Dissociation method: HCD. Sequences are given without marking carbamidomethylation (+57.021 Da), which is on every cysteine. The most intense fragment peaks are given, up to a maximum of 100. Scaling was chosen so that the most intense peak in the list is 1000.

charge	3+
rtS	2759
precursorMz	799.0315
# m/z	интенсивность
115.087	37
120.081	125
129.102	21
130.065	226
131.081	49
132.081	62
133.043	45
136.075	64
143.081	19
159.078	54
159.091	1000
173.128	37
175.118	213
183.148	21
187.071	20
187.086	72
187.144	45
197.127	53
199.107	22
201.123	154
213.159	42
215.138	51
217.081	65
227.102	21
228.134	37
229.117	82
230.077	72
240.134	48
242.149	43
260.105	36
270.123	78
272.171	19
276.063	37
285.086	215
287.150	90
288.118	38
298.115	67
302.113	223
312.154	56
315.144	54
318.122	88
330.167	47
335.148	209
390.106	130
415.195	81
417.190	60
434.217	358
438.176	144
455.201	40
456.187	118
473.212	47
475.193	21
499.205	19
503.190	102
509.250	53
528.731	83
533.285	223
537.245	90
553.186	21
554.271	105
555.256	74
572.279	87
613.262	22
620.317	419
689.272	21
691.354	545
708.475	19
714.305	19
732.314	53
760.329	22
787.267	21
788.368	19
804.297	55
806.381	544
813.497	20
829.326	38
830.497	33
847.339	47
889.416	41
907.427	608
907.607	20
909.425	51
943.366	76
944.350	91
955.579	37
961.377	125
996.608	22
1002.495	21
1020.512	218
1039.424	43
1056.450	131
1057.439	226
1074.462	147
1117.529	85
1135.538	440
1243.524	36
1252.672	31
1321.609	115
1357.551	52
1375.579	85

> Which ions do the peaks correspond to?
131.081 int GT-28 | 133.043 imm C(cam) | 159.078 int GT | 159.091 imm W | 173.128 int TV-28 | 175.118 y1 | 187.071 int DA | 187.144 int LT-28 | 197.127 int LT-18 | 201.123 int TV | 215.138 int LT | 217.081 int TD | 228.134 int NL | 229.117 int DL | 230.077 int DN | 260.105 int VC | 276.063 int CD | 287.150 a2 | 288.118 int TDA | 298.115 b2-17 | 302.113 int WD | 312.154 int DLT-18 | 315.144 b2 | 318.122 y2-17 | 330.167 int DLT | 335.148 y2 | 390.106 int CDN | 415.195 int LWD | 417.190 y3-17 | 434.217 y3 | 455.201 b4-18 | 456.187 b4-17 | 473.212 b4 | 503.190 int CDNL | 533.285 y4 | 554.271 b5-18 | 555.256 b5-17 | 572.279 b5 | 620.317 y5 | 691.354 y6 | 714.305 b6-18 | 732.314 b6 | 788.368 y7-18 | 806.381 y7 | 829.326 b7-18 | 847.339 b7 | 889.416 y8-18 | 907.427 y8 | 943.366 b8-18 | 944.350 b8-17 | 961.377 b8 | 1002.495 y9-18 | 1020.512 y9 | 1056.450 b9-18 | 1057.439 b9-17 | 1074.462 b9 | 1117.529 y10-18 | 1135.538 y10 | 1243.524 b10-17 | 1321.609 y11 | 1357.551 b11-18 | 1375.579 b11

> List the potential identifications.
QWGTVCDNLWDLTDASVVCR, 0.99

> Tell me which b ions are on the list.
b2, b4, b5, b6, b7, b8, b9 and b11.

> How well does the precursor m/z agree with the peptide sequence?
Error in ppm: -0.2 (calculated m/z 799.0317).

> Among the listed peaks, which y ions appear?
y1, y2, y3, y4, y5, y6, y7, y8, y9, y10 and y11.

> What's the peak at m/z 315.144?
The ion observed at m/z 315.144 is b2. It represents the first 2 residues (QW), charge 1+.